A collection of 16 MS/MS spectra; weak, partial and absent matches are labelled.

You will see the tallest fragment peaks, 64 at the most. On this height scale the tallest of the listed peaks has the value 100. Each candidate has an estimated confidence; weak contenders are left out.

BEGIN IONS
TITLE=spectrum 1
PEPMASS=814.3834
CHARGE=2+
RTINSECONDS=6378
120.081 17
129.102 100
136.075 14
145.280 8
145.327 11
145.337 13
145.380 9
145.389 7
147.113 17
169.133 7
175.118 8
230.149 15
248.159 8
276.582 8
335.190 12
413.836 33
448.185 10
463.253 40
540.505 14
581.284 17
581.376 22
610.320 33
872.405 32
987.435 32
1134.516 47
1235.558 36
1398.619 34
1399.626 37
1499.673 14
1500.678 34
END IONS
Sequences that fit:
#1 KTYTFDM(diox)VFGASTK [90%]
Fragment matches: 147.113 (y1) | 248.159 (y2) | 335.190 (y3) | 463.253 (y5) | 610.320 (y6) | 872.405 (y8) | 987.435 (y9) | 1134.516 (y10) | 1235.558 (y11) | 1398.619 (y12) | 1499.673 (y13) | 230.149 (b2) | 129.102 (y1-H2O) | 120.081 (immonium F) | 136.075 (immonium Y) | 1399.626 (y12 iso1)

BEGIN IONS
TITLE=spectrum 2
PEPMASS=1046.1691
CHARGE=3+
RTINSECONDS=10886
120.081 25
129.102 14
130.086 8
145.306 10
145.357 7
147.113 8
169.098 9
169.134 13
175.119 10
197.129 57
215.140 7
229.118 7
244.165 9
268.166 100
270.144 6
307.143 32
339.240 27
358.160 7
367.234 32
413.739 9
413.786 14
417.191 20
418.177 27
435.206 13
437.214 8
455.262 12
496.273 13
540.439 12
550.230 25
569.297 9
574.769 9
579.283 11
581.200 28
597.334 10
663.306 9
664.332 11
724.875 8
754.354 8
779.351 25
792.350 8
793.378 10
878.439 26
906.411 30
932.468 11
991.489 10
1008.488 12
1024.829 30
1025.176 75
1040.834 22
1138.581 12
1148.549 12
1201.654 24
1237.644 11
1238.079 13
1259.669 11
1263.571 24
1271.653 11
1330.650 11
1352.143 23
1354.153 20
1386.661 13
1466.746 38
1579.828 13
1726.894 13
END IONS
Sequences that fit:
#1 (+26)-IGAVEEELNRVTELFM(ox)DNKNELDQC(cam)K [90%]
Fragment matches: 147.113 (y1) | 307.143 (y2) | 435.206 (y3) | 550.230 (y4) | 663.306 (y5) | 792.350 (y6) | 906.411 (y7) | 1148.549 (y9) | 574.769 (y9(2+)) | 1263.571 (y10) | 779.351 (y12(2+)) | 197.129 (b2) | 268.166 (b3) | 367.234 (b4) | 496.273 (b5) | 754.354 (b7) | 569.297 (b10(2+)) | 1466.746 (b13) | 1579.828 (b14) | 1726.894 (b15) | 129.102 (y1-H2O) | 130.086 (y1-NH3) | 417.191 (y3-H2O) | 418.177 (y3-NH3) | 724.875 (b13-H2O(2+)) | 169.134 (a2) | 339.240 (a4) | 1024.829 (parent-CH4SO(3+)) | 229.118 (int. VE) | 358.160 (int. VEE) | 120.081 (immonium F)

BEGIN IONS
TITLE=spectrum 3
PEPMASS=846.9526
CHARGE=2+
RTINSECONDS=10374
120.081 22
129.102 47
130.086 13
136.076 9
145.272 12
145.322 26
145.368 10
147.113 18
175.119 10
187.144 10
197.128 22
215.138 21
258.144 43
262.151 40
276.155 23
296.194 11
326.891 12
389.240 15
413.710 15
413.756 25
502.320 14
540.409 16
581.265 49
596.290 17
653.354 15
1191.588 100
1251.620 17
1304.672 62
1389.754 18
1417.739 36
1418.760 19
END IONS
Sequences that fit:
#1 LTVQEEQIVELIEK, carrying a sodium ion in place of a proton (+21.982 Da) at an undetermined site [90%]
Fragment matches: 147.113 (y1) | 276.155 (y2) | 389.240 (y3) | 502.320 (y4) | 653.354 (y5) | 215.138 (b2) | 1191.588 (b10) | 1304.672 (b11) | 1417.739 (b12) | 129.102 (y1-H2O) | 130.086 (y1-NH3) | 258.144 (y2-H2O) | 197.128 (b2-H2O) | 296.194 (b3-H2O) | 187.144 (a2) | 1389.754 (a12)

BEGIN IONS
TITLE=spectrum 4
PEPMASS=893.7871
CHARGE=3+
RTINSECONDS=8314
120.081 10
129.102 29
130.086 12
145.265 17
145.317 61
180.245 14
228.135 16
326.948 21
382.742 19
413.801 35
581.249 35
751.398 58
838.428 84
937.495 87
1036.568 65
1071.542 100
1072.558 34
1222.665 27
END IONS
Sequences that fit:
#1 TGPM(ox)KEINLAPDSSSVVVSGLM(diox)VATK [35%]
Fragment matches: 751.398 (y7) | 838.428 (y8) | 937.495 (y9) | 1036.568 (y10) | 1222.665 (y12) | 1071.542 (b10) | 129.102 (y1-H2O) | 130.086 (y1-NH3) | 228.135 (a3)

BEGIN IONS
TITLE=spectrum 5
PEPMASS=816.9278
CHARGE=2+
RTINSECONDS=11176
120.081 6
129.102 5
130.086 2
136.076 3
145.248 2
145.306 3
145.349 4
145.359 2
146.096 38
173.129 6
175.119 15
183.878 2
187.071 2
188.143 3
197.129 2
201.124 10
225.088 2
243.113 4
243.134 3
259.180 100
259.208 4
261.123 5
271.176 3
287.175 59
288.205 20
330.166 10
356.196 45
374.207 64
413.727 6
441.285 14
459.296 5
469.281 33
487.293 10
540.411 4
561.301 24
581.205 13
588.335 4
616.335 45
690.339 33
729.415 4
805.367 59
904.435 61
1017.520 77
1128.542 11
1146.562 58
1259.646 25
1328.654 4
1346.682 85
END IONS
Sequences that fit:
#1 (+26)-LFSLELVDESGEIR [85%]
Fragment matches: 175.119 (y1) | 288.205 (y2) | 561.301 (y5) | 690.339 (y6) | 805.367 (y7) | 904.435 (y8) | 1017.520 (y9) | 1146.562 (y10) | 1259.646 (y11) | 1346.682 (y12) | 287.175 (b2) | 374.207 (b3) | 487.293 (b4) | 616.335 (b5) | 729.415 (b6) | 271.176 (y2-NH3) | 1128.542 (y10-H2O) | 356.196 (b3-H2O) | 469.281 (b4-H2O) | 259.180 (a2) | 459.296 (a4) | 588.335 (a5) | 173.129 (int. SL-CO) | 187.071 (int. GE) | 201.124 (int. SL) | 243.134 (int. LE) | 330.166 (int. SLE) | 120.081 (immonium F)

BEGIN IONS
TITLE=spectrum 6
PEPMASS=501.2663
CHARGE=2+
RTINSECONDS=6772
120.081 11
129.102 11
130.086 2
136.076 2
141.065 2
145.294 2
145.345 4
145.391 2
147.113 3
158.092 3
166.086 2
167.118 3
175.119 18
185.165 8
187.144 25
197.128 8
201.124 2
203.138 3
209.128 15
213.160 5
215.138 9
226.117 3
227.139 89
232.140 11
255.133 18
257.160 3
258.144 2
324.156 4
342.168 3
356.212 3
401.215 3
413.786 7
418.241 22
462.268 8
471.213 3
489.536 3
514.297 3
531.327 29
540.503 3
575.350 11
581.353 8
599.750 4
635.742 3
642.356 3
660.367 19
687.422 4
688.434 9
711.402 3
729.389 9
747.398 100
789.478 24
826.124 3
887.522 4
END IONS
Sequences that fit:
#1 (+26)-DLSELGSVR [80%]
Fragment matches: 175.119 (y1) | 418.241 (y4) | 531.327 (y5) | 660.367 (y6) | 747.398 (y7) | 255.133 (b2) | 342.168 (b3) | 471.213 (b4) | 158.092 (y1-NH3) | 257.160 (y2-NH3) | 401.215 (y4-NH3) | 514.297 (y5-NH3) | 642.356 (y6-H2O) | 729.389 (y7-H2O) | 324.156 (b3-H2O) | 227.139 (a2) | 201.124 (int. LS) | 258.144 (int. LGS)

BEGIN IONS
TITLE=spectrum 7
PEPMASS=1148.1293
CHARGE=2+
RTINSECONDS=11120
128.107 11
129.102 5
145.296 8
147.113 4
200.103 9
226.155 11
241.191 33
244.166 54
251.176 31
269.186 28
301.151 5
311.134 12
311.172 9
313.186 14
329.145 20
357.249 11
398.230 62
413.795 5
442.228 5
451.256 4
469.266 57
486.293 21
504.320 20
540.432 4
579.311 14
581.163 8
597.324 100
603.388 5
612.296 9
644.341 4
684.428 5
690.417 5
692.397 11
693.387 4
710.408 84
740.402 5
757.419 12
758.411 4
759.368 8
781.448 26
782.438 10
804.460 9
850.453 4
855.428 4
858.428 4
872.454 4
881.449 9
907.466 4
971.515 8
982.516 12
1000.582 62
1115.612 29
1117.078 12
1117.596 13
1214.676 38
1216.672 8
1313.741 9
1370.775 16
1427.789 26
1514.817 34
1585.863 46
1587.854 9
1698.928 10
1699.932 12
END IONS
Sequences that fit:
#1 (ac)-LLEAQIASGGVVDPVNSVFLPK [85%]
Fragment matches: 147.113 (y1) | 244.166 (y2) | 357.249 (y3) | 504.320 (y4) | 603.388 (y5) | 690.417 (y6) | 804.460 (y7) | 1000.582 (y9) | 1115.612 (y10) | 1214.676 (y11) | 1313.741 (y12) | 1370.775 (y13) | 1427.789 (y14) | 1514.817 (y15) | 1585.863 (y16) | 1698.928 (y17) | 269.186 (b2) | 398.230 (b3) | 469.266 (b4) | 597.324 (b5) | 710.408 (b6) | 781.448 (b7) | 982.516 (b10) | 129.102 (y1-H2O) | 226.155 (y2-H2O) | 251.176 (b2-H2O) | 451.256 (b4-H2O) | 579.311 (b5-H2O) | 692.397 (b6-H2O) | 693.387 (b6-NH3) | 1587.854 (b16-H2O) | 128.107 (a1) | 241.191 (a2) | 200.103 (int. AQ) | 301.151 (int. VNS) | 311.134 (int. EAQ-H2O) | 311.172 (int. PVN) | 313.186 (int. AQI) | 329.145 (int. EAQ) | 442.228 (int. LEAQ) | 644.341 (int. PVNSVF) | 1699.932 (y17 iso1)

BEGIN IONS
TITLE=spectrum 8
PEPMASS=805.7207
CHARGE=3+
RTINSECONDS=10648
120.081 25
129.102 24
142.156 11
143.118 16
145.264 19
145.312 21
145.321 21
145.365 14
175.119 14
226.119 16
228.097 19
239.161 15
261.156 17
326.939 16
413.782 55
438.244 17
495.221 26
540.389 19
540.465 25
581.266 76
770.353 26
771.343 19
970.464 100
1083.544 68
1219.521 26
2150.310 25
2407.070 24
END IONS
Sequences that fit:
#1 AVTGYNDPETGNIISLFQAM(diox)NK [40%]
Fragment matches: 261.156 (y2) | 495.221 (y4) | 770.353 (y6) | 970.464 (y8) | 1083.544 (y9) | 1219.521 (b12) | 129.102 (y1-H2O) | 143.118 (a2) | 120.081 (immonium F)

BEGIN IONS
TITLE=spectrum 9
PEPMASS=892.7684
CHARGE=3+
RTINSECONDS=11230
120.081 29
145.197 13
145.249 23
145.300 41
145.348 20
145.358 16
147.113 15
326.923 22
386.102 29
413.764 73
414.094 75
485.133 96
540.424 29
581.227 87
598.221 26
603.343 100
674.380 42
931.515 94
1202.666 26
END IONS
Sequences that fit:
#1 C(triox)DFALFLGASSENAGTLGTVAGSAAGLK [40%]
Fragment matches: 147.113 (y1) | 603.343 (y7) | 674.380 (y8) | 931.515 (y11) | 1202.666 (y14) | 414.094 (b3) | 485.133 (b4) | 386.102 (a3) | 120.081 (immonium F)

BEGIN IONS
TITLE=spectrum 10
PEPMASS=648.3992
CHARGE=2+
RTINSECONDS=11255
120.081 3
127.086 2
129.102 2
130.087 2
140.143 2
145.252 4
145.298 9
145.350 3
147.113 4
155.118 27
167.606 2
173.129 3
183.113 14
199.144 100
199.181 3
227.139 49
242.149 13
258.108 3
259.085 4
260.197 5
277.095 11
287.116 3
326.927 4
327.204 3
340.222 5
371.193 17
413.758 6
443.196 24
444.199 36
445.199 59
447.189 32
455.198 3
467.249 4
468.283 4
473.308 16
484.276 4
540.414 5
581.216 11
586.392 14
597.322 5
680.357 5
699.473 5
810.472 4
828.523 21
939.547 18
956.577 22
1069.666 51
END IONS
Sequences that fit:
#1 (+26)-TVLQELINVLK [80%]
Fragment matches: 147.113 (y1) | 260.197 (y2) | 473.308 (y4) | 586.392 (y5) | 699.473 (y6) | 828.523 (y7) | 956.577 (y8) | 1069.666 (y9) | 227.139 (b2) | 340.222 (b3) | 468.283 (b4) | 597.322 (b5) | 129.102 (y1-H2O) | 130.087 (y1-NH3) | 939.547 (y8-NH3) | 199.144 (a2) | 242.149 (int. LQ) | 258.108 (int. QE) | 327.204 (int. INV) | 371.193 (int. LQE) | 484.276 (int. LQEL)

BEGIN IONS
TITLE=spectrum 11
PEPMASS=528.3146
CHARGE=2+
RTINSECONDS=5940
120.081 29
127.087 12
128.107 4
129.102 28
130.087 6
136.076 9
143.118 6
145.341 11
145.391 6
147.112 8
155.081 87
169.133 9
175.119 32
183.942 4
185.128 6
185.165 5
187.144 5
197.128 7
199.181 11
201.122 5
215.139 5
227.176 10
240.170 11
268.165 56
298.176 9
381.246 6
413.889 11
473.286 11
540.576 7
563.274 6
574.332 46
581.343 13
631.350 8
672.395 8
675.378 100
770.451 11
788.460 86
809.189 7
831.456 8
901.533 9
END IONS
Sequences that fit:
#1 (+26)-AGILTTLNAR [85%]
Fragment matches: 175.119 (y1) | 473.286 (y4) | 574.332 (y5) | 675.378 (y6) | 788.460 (y7) | 155.081 (b2) | 268.165 (b3) | 381.246 (b4) | 770.451 (y7-H2O) | 127.087 (a2) | 240.170 (a3) | 187.144 (int. LT-CO) | 197.128 (int. LT-H2O) | 199.181 (int. IL-CO) | 215.139 (int. LT) | 227.176 (int. IL)

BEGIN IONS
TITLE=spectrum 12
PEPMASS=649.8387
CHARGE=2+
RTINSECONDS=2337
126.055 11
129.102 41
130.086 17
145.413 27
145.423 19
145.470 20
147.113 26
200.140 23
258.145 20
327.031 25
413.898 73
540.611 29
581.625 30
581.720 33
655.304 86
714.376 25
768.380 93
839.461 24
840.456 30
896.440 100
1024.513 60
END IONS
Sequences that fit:
#1 (+26)-RVEEDIQQQK [75%]
Fragment matches: 147.113 (y1) | 655.304 (b5) | 768.380 (b6) | 896.440 (b7) | 1024.513 (b8) | 129.102 (y1-H2O) | 130.086 (y1-NH3) | 258.145 (y2-NH3)

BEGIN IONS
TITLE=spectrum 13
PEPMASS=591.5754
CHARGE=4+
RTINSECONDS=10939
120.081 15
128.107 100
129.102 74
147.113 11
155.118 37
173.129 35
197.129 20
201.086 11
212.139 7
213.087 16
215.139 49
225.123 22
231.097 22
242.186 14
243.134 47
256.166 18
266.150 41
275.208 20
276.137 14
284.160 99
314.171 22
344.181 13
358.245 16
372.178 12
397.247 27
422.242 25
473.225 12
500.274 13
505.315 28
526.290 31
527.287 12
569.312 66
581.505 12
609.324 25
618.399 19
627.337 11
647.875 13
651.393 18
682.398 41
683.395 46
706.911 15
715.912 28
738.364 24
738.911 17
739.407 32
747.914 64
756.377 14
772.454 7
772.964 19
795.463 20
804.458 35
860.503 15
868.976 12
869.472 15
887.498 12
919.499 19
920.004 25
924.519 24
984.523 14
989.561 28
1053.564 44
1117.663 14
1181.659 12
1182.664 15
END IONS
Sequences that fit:
#1 (ac)-LQLETEIEALKEELLFM(ox)KK [70%]
Fragment matches: 147.113 (y1) | 275.208 (y2) | 422.242 (y3) | 569.312 (y4) | 682.398 (y5) | 924.519 (y7) | 1053.564 (y8) | 527.287 (y8(2+)) | 1181.659 (y9) | 647.875 (y10(2+)) | 683.395 (y11(2+)) | 747.914 (y12(2+)) | 804.458 (y13(2+)) | 868.976 (y14(2+)) | 919.499 (y15(2+)) | 284.160 (b2) | 397.247 (b3) | 526.290 (b4) | 627.337 (b5) | 756.377 (b6) | 129.102 (y1-H2O) | 358.245 (y3-CH4SO) | 505.315 (y4-CH4SO) | 618.399 (y5-CH4SO) | 989.561 (y8-CH4SO) | 1117.663 (y9-CH4SO) | 651.393 (y11-CH4SO(2+)) | 715.912 (y12-CH4SO(2+)) | 738.911 (y12-H2O(2+)) | 739.407 (y12-NH3(2+)) | 772.454 (y13-CH4SO(2+)) | 887.498 (y15-CH4SO(2+)) | 266.150 (b2-H2O) | 609.324 (b5-H2O) | 738.364 (b6-H2O) | 128.107 (a1) | 256.166 (a2) | 201.086 (int. EA) | 213.087 (int. ET-H2O) | 215.139 (int. LE-CO) | 225.123 (int. LE-H2O) | 231.097 (int. ET) | 242.186 (int. LK) | 243.134 (int. LE) | 276.137 (int. M(ox)K) | 314.171 (int. IEA) | 344.181 (int. LET) | 372.178 (int. EIE) | 473.225 (int. LETE) | 500.274 (int. LKEE) | 120.081 (immonium F) | 869.472 (y14(2+) iso1) | 920.004 (y15(2+) iso1) | 1182.664 (y9 iso1)

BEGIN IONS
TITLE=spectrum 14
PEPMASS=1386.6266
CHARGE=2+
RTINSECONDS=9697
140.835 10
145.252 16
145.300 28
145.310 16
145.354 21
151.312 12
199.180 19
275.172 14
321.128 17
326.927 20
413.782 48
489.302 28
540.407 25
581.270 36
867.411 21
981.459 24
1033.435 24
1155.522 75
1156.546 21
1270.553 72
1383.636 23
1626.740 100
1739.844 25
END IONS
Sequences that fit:
#1 LLEDGEDFNLGDALDSSNSM(diox)QTIQK [35%]
Fragment matches: 275.172 (y2) | 489.302 (y4) | 867.411 (y7) | 981.459 (y8) | 1155.522 (y10) | 1270.553 (y11) | 1383.636 (y12) | 1626.740 (y15) | 1739.844 (y16) | 1033.435 (b9) | 199.180 (a2)

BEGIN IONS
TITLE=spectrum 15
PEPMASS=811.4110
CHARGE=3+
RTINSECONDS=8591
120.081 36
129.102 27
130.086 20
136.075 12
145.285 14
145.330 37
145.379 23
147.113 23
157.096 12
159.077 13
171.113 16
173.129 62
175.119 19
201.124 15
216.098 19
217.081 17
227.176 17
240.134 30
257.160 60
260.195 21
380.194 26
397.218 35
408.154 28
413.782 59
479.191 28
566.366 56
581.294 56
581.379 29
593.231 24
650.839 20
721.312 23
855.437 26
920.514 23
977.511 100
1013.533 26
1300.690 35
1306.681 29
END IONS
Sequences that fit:
#1 KQC(triox)ANLQNAIADAEQRGELALK [35%]
Fragment matches: 147.113 (y1) | 260.195 (y2) | 1300.690 (y12) | 650.839 (y12(2+)) | 920.514 (y17(2+)) | 977.511 (y18(2+)) | 257.160 (b2) | 408.154 (b3) | 479.191 (b4) | 593.231 (b5) | 129.102 (y1-H2O) | 130.086 (y1-NH3) | 855.437 (y16-NH3(2+)) | 240.134 (b2-NH3) | 120.081 (b2-H2O(2+))

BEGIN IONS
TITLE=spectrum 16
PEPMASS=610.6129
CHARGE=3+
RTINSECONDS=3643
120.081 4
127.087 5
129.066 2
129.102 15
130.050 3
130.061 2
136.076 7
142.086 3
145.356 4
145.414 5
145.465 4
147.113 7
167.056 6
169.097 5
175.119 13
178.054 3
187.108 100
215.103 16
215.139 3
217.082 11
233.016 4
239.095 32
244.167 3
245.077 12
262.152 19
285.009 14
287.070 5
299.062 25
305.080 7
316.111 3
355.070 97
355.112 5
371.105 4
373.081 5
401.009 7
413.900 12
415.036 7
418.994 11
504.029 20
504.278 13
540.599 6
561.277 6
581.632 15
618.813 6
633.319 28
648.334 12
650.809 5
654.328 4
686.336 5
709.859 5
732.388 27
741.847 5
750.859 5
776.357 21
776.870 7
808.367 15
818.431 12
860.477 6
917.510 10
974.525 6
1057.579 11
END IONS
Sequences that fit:
#1 DVDEAYM(diox)NKVELESR [90%]
Fragment matches: 175.119 (y1) | 262.152 (y2) | 504.278 (y4) | 633.319 (y5) | 732.388 (y6) | 860.477 (y7) | 974.525 (y8) | 650.809 (y10(2+)) | 686.336 (y11(2+)) | 750.859 (y12(2+)) | 808.367 (y13(2+)) | 215.103 (b2) | 741.847 (y12-H2O(2+)) | 187.108 (a2) | 316.111 (int. DEA) | 136.076 (immonium Y)

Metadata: Origin (species): Homo sapiens. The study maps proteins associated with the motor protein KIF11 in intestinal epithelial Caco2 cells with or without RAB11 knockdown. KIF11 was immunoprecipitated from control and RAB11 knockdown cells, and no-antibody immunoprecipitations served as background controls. Conditions of this sample: strain: Caco2; material: cell lysate immunoprecipitate; genotype: RAB11 knockdown; treatment: anti-KIF11 immunoprecipitation. Peptides were generated by digestion with trypsin. The instrument in this experiment was Q Exactive HF; ions were fragmented by HCD.